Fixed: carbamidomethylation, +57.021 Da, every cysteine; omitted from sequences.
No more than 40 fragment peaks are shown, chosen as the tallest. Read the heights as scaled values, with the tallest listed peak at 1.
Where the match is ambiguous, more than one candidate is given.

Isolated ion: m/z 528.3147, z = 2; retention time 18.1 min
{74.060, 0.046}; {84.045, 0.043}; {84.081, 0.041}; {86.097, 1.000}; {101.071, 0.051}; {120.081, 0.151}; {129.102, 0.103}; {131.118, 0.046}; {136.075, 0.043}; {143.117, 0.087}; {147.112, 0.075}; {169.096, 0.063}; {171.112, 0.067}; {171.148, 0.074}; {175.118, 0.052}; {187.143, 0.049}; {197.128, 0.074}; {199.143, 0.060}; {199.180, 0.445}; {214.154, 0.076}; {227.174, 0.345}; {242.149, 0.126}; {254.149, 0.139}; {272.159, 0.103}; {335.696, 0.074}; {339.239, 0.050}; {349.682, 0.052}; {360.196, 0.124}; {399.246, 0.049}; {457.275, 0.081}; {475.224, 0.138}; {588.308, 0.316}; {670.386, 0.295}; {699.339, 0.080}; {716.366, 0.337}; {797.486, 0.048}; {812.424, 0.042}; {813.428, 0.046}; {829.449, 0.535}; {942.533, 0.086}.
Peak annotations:
  86.10 immonium L/I
  829.45 y7
  199.18 a2
  227.17 b2
  716.37 y6
  588.31 y5
  475.22 y4
  242.15 int. LQ
  360.20 y3
  942.53 y8
  699.34 y6-17
  214.15 int. LQ-28
  175.12 y1
  349.68 y6-18^2
  101.07 immonium Q
  84.05 immonium Q-17
  812.42 y7-17
Top hit: ILLQIDNAR - strong, 95% / LILQIDNAR - very weak, 5%
Modified residues: none | Chemical formula: C46H82N14O14

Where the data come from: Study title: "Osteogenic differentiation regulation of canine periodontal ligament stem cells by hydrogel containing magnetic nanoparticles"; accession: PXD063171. Sample from Canis lupus lupus. Conditions of this sample: material: periodontal ligament stem cells. The sample was digested using trypsin. Instrument of acquisition: Q Exactive.